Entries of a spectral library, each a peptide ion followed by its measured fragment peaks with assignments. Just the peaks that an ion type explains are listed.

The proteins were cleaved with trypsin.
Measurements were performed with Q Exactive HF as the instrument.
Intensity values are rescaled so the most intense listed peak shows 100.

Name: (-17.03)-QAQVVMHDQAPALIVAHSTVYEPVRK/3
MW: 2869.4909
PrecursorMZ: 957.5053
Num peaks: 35
110.071 90 Imm-H
129.102 23 y_1-H2O
136.075 19 Imm-Y
147.112 18 y_1
169.096 28 int AP
209.102 17 int AH
311.134 99 b_3
382.208 45 a_4
410.202 97 b_4
499.334 49 y_4
509.272 56 b_5
594.770 19 b_11++
599.321 19 y_10-H2O++
608.328 41 y_10++
630.293 39 b_12++
686.834 28 b_13++
693.376 16 y_12++
749.914 16 y_13++
791.441 27 y_6
890.507 66 y_7
940.472 53 b_18++
951.500 28 parent-H2O+++
991.552 54 y_8
1020.448 22 b_9
1047.556 22 y_19++
1078.583 100 y_9
1091.489 92 b_10
1116.100 40 y_20++
1181.626 28 y_21++
1215.641 71 y_10
1259.578 47 b_12
1286.691 53 y_11
1372.664 52 b_13
1385.749 33 y_12
1584.801 15 b_15
Conf.: 99%